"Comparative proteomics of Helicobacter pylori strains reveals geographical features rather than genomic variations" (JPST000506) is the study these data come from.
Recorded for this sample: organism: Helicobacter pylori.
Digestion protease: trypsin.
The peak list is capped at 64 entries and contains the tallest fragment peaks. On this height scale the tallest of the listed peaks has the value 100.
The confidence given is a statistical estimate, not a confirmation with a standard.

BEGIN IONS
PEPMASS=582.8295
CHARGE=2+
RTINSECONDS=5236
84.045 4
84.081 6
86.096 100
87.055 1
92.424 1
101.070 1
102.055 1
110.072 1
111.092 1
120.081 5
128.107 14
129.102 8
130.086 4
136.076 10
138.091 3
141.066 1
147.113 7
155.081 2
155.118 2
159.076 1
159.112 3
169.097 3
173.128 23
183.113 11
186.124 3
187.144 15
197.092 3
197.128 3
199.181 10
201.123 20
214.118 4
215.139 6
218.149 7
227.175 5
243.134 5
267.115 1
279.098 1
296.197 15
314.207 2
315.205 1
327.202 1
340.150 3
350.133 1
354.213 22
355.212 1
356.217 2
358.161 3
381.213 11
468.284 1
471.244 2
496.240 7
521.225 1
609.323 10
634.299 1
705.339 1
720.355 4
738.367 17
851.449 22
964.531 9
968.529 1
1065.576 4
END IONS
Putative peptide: VTILELDYAK, probability 0.99
Modifications: none
Chemical formula: C54H89N11O17
Theoretical neutral mass: 1163.6438 Da
Cleavages seen: 9 of 9
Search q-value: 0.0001
Precursor neutral mass: 1163.644 Da
Fragment matches:
imm. E-H2O: 84.045
imm. K-NH3: 84.081
imm. L/I: 86.096
imm. E: 102.055
y1-H2O: 129.102
y1-NH3: 130.086
imm. Y: 136.076
y1: 147.113
a2: 173.128
b2-H2O: 183.113
int. TI-CO: 187.144
int. TI-H2O: 197.128
int. IL-CO: 199.181
b2: 201.123
int. TI: 215.139
y2: 218.149
int. IL: 227.175
int. LE: 243.134
int. DY: 279.098
b3-H2O: 296.197
b3: 314.207
int. ELD-H2O: 340.150
int. DYA: 350.133
int. ILE: 356.217
int. ELD: 358.161
y3: 381.213
int. LELD: 471.244
y4: 496.240
int. ELDY: 521.225
y5: 609.323
y6-H2O: 720.355
y6: 738.367
y7: 851.449
y8: 964.531
y9: 1065.576